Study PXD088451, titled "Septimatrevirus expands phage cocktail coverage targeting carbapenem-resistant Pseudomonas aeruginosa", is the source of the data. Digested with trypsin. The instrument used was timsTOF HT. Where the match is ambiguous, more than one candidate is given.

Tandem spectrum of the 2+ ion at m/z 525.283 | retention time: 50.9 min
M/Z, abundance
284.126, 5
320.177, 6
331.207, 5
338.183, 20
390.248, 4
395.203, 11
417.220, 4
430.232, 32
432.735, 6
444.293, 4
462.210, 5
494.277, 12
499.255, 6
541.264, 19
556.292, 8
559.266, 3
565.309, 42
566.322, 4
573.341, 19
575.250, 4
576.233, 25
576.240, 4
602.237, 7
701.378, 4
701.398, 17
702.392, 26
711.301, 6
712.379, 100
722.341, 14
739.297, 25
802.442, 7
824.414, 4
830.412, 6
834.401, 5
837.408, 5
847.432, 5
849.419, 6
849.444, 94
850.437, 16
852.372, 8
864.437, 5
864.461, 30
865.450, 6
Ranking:
1. SLHFAVGYR 99%
Molecular formula: C49H72N14O12
Monoisotopic mass: 1048.5454 Da
Share of listed intensity explained: 45%
Bond coverage: 6 of 8
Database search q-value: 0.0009
Precursor neutral mass: 1048.551 Da
Residues the ladder does not order: S1-L2, Y8-R9
Fragment matches: b3-H2O+ (320.18) | b3+ (338.18) | y3+ (395.20) | y4+ (494.28) | b5+ (556.29) | y5+ (565.31) | b7+ (712.38) | y7+ (849.44)